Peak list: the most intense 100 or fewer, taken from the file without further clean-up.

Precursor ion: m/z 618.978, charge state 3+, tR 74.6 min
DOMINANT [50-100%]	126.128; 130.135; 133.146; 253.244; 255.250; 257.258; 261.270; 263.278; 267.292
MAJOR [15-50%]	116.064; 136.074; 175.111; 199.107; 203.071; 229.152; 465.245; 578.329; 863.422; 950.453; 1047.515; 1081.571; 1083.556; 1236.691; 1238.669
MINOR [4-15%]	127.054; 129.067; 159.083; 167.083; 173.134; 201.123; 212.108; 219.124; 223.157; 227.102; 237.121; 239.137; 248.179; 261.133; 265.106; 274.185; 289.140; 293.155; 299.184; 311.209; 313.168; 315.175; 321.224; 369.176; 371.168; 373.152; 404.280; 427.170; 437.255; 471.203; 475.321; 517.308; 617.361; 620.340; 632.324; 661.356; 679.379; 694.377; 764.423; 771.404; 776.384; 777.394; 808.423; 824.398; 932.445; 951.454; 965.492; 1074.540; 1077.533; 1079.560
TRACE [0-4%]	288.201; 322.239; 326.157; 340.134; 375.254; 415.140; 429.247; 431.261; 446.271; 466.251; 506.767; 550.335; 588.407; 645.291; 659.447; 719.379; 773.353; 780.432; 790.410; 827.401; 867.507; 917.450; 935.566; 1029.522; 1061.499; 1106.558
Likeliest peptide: [TMTpro]-C[Carbamidomethyl]LTEPSSGSDAASIR, 0.99
Formula: C69[13C]7H128N20[15N]2O29S; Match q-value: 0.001; Protein: Very long-chain specific acyl-CoA dehydrogenase, mitochondrial (Acadvl, G3GYA2); Taxon: Cricetulus griseus; Specificity: one end was not made by the enzyme; Residues the ladder does not order: A12-S13, I14-R15
Fragment matches: 126.128 reporter ion | 130.135 reporter ion | 133.146 reporter ion | 288.201 y2+ | 429.247 y4-NH3+ | 437.255 a1+ | 446.271 y4+ | 465.245 b1+ | 466.251 b1+ isotope | 517.308 y5+ | 550.335 a2+ | 578.329 b2+ | 632.324 y6+ | 661.356 b3-H2O+ | 679.379 b3+ | 719.379 y7+ | 776.384 y8+ | 777.394 y8+ isotope | 790.410 b4-H2O+ | 808.423 b4+ | 863.422 y9+ | 932.445 y10-H2O+ | 950.453 y10+ | 951.454 y10+ isotope | 1047.515 y11+

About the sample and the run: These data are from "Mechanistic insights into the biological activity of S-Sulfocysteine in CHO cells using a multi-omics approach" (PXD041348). Sample origin: Cricetulus griseus. Digestion protease: trypsin. Measurements were performed with timsTOF Pro as the instrument.